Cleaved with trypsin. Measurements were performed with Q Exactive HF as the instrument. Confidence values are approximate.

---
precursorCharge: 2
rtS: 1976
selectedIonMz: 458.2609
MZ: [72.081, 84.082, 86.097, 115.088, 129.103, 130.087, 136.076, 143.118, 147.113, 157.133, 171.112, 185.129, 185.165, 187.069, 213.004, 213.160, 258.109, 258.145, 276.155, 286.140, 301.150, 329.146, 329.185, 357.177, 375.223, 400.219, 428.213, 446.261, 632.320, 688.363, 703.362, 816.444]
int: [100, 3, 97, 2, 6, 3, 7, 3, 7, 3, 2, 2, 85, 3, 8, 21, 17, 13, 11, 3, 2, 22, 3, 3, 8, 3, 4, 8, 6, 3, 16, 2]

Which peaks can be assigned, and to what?
y(1) +K = 147.113; y(2) +E = 276.155; y(3) +V = 375.223; y(4) +A = 446.261; y(6) +AD = 632.320; y(7) +A = 703.362; y(8) +L = 816.444; b(2) +VL = 213.160; y(1)-H2O = 129.103; y(1)-NH3 = 130.087; y(2)-H2O = 258.145; a(2) = 185.165; internal AV-CO = 143.118; internal LA-CO = 157.133; internal AV = 171.112; internal LA = 185.129; internal AD = 187.069; internal AAD = 258.109; internal DAV = 286.140; internal AADA = 329.146; internal ADAV = 357.177; V immonium = 72.081; K-NH3 immonium = 84.082; L/I immonium = 86.097

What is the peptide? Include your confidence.
VLAADAVEK
Conf.: 99%